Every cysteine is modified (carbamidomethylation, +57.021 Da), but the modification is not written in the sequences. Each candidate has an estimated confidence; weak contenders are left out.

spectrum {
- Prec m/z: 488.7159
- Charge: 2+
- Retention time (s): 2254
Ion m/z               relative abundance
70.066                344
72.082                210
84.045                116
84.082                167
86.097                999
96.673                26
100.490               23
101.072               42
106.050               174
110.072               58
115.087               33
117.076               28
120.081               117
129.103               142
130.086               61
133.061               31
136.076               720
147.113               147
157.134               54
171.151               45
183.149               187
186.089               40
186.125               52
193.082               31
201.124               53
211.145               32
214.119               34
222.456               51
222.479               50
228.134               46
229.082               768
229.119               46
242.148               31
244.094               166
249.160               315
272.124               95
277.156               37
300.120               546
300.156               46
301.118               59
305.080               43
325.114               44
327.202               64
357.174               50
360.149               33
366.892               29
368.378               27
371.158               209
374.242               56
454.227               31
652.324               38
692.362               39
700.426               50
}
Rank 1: [Formyl]-EAAALDQGSS
Match probability: 90%
Mods: formylation on the N-terminus
Formula: C38H61N11O19
Matched intensity: 51%
Backbone bonds with an ion: 5 of 9
Protein match: Formate dehydrogenase (SMACR_02657, A0A8S9A2M9)
Protein positions: 441-450
Protein's organism: Sordaria macrospora
Neutral mass: 975.417 Da
Residues the ladder does not order: E1-A2, L5-G8
What each peak is:
* 84.045 = E-H2O immonium
* 86.097 = L/I immonium
* 101.072 = Q immonium
* 106.050 = y1
* 186.089 = int(QG)
* 193.082 = y2
* 201.124 = int(LD-CO)
* 214.119 = int(AAA)
* 229.082 = b2
* 229.119 = int(LD)
* 244.094 = int(DQ)
* 272.124 = a3
* 300.120 = b3
* 300.156 = int(ALD)
* 301.118 = int(DQG)
* 327.202 = int(AAAL)
* 360.149 = y4-H2O
* 371.158 = b4

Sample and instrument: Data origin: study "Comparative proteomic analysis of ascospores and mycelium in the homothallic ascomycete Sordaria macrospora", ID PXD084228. Taxonomy: Sordaria macrospora. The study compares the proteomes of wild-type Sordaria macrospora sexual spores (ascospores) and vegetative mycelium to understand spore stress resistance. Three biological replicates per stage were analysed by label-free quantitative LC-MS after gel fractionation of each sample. Digest: trypsin. Spectra were recorded on Q Exactive HF using HCD fragmentation.